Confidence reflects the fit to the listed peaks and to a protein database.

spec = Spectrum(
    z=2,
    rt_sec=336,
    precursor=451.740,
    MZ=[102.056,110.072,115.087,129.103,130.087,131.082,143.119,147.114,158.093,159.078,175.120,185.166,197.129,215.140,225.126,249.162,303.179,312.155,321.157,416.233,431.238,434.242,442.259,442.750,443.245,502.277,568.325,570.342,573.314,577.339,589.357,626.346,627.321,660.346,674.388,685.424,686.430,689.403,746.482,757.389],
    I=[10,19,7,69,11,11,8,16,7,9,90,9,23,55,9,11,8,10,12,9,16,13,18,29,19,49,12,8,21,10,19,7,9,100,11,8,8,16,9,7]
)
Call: EISAAQQR
Probability: 99%
Modified residues: none; Calculated mass: 901.4617 Da; Share of listed intensity explained: 50%; Backbone bonds with an ion: 6 of 7; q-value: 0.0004; Measured neutral mass: 901.465 Da
Peaks accounted for: y1 +R at 175.12 | y2 +Q at 303.18 | y3 +Q at 431.24 | y4 +A at 502.28 | y5 +A at 573.31 | y6 +S at 660.35 | y1-17 at 158.09 | b2-18 at 225.13 | b3-18 at 312.16 | a1 at 102.06 | a2 at 215.14 | internal-SA-28 at 131.08 | internal-SA at 159.08

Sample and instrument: Organism(s): Acididesulfobacillus acetoxydans. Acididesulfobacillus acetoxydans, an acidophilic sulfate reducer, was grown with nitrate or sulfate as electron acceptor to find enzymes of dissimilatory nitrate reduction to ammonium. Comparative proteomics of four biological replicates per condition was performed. Conditions of this sample: strain: DSM 29876; material: cells; medium: anoxic basal medium with glycerol and yeast extract; time: mid-exponential phase; treatment: nitrate as electron acceptor (20 mM nitrate). Proteolysis was carried out with trypsin. Acquisition: HCD on Orbitrap Exploris 480.